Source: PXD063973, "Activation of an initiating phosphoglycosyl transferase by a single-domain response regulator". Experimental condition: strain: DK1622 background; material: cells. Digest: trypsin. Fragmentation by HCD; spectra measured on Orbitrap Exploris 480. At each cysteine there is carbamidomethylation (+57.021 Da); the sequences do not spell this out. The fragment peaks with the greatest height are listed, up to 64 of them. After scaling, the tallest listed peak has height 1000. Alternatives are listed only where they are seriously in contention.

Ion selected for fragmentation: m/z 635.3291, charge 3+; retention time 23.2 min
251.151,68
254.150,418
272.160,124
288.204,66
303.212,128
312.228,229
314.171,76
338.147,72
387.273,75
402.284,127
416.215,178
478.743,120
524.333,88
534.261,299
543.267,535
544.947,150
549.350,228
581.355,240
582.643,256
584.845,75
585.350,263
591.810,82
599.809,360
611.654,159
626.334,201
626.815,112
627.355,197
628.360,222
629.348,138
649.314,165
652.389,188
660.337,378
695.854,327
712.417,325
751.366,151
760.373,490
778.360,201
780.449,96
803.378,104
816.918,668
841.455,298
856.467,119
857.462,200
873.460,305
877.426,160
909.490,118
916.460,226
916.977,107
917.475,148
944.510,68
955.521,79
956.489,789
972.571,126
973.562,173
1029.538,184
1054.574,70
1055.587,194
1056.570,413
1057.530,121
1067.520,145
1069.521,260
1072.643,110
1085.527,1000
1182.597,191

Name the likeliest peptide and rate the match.
ASLLEAHLCEQAGHVLR [0.99]

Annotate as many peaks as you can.
816.92 (y14^2), 760.37 (y13^2), 254.15 (b3-18), 660.34 (y11^2), 695.85 (y12^2), 873.46 (y15^2), 1069.52 (y9), 582.64 (y15^3), 581.36 (y5), 1182.60 (y10), 652.39 (y6), 611.65 (y16^3), 751.37 (y13-18^2), 544.95 (y14^3), 917.48 (y16^2+i), 272.16 (b3), 909.49 (y8), 916.98 (y16^2), 780.45 (y7), 524.33 (y4), 591.81 (y10^2), 314.17 (internal LEA), 387.27 (y3), 338.15 (internal EAH), 288.20 (y2)